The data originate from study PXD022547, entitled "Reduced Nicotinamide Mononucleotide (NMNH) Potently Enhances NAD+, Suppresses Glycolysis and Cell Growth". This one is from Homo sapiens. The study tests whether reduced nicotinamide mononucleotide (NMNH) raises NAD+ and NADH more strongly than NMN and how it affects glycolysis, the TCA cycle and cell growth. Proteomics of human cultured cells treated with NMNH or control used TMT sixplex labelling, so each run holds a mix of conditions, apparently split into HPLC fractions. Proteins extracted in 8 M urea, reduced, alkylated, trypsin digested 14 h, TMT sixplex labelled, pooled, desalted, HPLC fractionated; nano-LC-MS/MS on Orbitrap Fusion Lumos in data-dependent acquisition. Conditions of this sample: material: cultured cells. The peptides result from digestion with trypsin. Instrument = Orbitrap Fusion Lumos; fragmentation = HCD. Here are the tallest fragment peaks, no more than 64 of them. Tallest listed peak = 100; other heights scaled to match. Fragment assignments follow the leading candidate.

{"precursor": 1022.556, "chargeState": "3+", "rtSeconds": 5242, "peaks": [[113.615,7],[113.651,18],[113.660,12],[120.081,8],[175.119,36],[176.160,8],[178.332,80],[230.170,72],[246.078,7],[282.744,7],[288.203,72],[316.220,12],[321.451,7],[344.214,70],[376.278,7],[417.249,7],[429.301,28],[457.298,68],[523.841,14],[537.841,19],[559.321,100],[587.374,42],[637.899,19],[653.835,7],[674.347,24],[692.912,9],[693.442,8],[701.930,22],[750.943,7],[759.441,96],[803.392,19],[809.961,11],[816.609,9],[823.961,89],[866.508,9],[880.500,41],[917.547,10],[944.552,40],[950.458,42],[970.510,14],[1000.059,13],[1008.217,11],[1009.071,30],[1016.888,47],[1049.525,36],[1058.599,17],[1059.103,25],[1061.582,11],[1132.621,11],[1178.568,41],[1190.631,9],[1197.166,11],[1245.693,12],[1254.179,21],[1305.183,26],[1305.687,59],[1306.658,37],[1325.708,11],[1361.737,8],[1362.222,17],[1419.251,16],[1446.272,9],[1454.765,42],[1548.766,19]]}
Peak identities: 175.119 = y1 +R, 288.203 = y2 +I, 417.249 = y3 +E, 559.321 = y5 +AA, 674.347 = y6 +D, 803.392 = y7 +E, 950.458 = y8 +F, 1049.525 = y9 +V, 1178.568 = y10 +E, 944.552 = b12++, 1009.071 = b13++ +E, 1058.599 = b14++ +V, 1254.179 = b17++ +FED, 1446.272 = b21++, 1000.059 = b13-H2O++, 1016.888 = parent-NH3+++, 120.081 = immonium F, 230.170 = whole tag, 1059.103 = b14++ isotope
Plausible peptides: {"NLPYK(+229.16)VTQDELK(+229.16)EVFEDAAEIR": "90%"}
Explained intensity: 38%
Backbone bonds with an ion: 9 of 21
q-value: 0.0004
Species: Homo sapiens
Observed mass: 3064.646 Da